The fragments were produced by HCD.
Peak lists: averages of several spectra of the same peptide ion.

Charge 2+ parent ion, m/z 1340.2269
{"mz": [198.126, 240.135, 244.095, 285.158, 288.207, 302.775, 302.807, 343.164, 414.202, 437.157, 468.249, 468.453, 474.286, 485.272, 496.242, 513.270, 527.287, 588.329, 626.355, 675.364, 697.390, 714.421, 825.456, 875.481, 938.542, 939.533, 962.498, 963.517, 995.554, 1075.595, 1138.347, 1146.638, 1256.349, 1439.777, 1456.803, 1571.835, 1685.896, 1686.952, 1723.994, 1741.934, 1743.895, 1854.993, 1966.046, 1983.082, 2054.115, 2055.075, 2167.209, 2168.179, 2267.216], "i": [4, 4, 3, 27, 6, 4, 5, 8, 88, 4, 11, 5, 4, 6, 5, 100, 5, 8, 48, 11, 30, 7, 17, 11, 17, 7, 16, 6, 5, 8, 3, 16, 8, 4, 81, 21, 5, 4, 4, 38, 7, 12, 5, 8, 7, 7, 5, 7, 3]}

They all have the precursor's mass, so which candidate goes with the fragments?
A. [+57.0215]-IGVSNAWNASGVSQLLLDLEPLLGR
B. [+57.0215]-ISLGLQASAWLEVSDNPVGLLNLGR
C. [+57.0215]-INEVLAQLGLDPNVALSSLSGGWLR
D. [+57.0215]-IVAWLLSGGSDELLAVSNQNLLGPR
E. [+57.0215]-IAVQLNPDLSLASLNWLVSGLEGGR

C, i.e. [+57.0215]-INEVLAQLGLDPNVALSSLSGGWLR.

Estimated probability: 99%
Explained peaks: y(2) +LR = 288.207 | y(3) +W = 474.286 | y(5) +GG = 588.329 | y(6) +S = 675.364 | y(8) +SL = 875.481 | y(10) +LS = 1075.595 | y(11) +A = 1146.638 | y(14) +PNV = 1456.803 | y(15) +D = 1571.835 | y(17) +GL = 1741.934 | y(19) +QL = 1983.082 | y(20) +A = 2054.115 | y(21) +L = 2167.209 | b(2) +[+57.0215]-IN = 285.158 | b(3) +E = 414.202 | b(4) +V = 513.270 | b(5) +L = 626.355 | b(6) +A = 697.390 | b(7) +Q = 825.456 | b(8) +L = 938.542 | b(9) +G = 995.554 | y(14)-NH3 = 1439.777 | y(19)-NH3 = 1966.046 | b(4)-NH3 = 496.242 | a(4) = 485.272 | NE internal = 244.095 | NEV internal = 343.164 | b(8) 13C = 939.533 | y(21) 13C = 2168.179